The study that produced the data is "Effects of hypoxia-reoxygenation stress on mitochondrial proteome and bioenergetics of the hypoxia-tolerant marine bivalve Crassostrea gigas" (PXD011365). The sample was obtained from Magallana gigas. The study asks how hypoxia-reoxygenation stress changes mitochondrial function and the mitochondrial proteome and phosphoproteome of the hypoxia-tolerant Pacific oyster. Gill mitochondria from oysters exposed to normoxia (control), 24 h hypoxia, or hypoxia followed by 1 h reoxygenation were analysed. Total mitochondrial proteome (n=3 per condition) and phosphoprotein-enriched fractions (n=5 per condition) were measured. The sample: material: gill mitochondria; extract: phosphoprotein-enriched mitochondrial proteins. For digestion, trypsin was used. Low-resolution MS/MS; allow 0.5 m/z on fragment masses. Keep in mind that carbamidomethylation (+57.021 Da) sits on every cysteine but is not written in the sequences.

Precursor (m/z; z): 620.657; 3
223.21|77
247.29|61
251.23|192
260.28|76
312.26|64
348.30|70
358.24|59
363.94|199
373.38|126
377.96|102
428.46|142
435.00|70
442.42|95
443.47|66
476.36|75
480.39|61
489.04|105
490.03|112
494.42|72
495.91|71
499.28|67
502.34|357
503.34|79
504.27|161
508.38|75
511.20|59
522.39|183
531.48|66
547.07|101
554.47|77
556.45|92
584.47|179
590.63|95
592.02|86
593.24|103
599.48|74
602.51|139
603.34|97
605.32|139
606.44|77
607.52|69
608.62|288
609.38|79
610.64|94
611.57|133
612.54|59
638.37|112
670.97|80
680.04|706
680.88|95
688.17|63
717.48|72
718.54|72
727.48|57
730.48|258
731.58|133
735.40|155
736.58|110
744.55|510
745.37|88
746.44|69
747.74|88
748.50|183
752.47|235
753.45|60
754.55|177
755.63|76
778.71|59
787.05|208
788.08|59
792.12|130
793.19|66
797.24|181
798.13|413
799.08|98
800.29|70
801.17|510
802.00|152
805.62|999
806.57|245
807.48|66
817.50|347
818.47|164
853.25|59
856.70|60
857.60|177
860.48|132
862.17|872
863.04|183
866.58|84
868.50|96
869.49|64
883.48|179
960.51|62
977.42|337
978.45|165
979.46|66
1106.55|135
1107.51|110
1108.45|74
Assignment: HLDKFLECSLDELIK
Conf.: secure, 99%
Lower-ranked matches: n/a
Elemental formula: C83H134N20O26S
Theoretical neutral mass: 1858.9499 Da
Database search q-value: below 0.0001
Observed mass: 1858.949 Da
Residues whose order the peaks leave open: D3-K4, L10-D11
Peak identities: 805.62: y(13)^2 | 862.17: y(14)^2 | 680.04: b(11)^2 | 744.55: b(12)^2 | 801.17: b(13)^2 | 502.34: y(4) | 817.50: y(7) | 977.42: y(8) | 730.48: y(6) | 251.23: b(2) | 522.39: b(8)^2 | 883.48: b(7) | 857.60: b(14)^2 | 754.55: b(6) | 978.45: y(8) iso1 | 818.47: y(7) iso1 | 735.40: b(12)-18^2 | 1106.55: y(9) | 731.58: y(6) iso1 | 373.38: y(3) | 1107.51: y(9) iso1 | 442.42: b(7)^2 | 610.64: y(10)^2 | 670.97: b(11)-18^2 | 503.34: y(4) iso1 | 223.21: a(2) | 260.28: y(2) | 755.63: b(6) iso1 | 476.36: b(4)-18 | 494.42: b(4) | 960.51: y(8)-17